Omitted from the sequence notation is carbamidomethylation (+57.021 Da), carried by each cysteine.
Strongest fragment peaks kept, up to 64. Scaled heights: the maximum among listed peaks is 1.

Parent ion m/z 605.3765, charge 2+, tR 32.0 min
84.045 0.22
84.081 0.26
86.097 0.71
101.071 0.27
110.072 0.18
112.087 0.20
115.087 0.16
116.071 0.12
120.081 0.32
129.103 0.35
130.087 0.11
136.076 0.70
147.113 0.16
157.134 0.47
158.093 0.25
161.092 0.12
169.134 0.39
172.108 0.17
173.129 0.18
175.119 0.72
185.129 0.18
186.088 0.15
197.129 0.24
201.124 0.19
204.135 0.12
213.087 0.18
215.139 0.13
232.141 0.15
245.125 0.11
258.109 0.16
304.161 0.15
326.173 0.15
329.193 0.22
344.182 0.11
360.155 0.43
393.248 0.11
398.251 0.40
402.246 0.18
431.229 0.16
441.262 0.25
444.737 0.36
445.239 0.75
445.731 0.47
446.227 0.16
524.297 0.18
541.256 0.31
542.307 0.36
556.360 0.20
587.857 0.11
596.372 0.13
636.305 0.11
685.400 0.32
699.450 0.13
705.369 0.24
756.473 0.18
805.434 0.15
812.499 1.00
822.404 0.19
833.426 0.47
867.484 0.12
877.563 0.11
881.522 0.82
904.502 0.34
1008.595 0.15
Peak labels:
Imm-L/I: 86.097
Imm-R-NH3: 112.087
a2: 157.134
y1-NH3: 158.093
y1: 175.119
b2: 185.129
y2-NH3: 245.125
b4: 398.251
p-H2O(2+): 596.372
y8: 812.499
b9: 877.563
y10-NH3: 1008.595
Candidate: ALGRPVLVAASR
Estimated probability: 0.90
Formula: C53H96N18O14
Theoretical neutral mass: 1208.7353 Da
Error: +2.6 ppm
Intensity explained: 26%
From protein: Dihydropteroate synthase (folP, A0ABY6IA65)
Position in protein: 213-224
Neutral mass: 1208.738 Da
Likely interfering peptide: RVGGATYQVPVEVKPGR/3 at m/z 605.01, with y2 232.141, y3 329.193, b6 542.307, y5 556.360, y6 685.400, b7 705.369, b8 833.426, y8 881.522

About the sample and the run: Sample organism: Streptomyces peucetius subsp. caesius. Cleavage enzyme: trypsin. Acquisition: HCD on Q Exactive HF.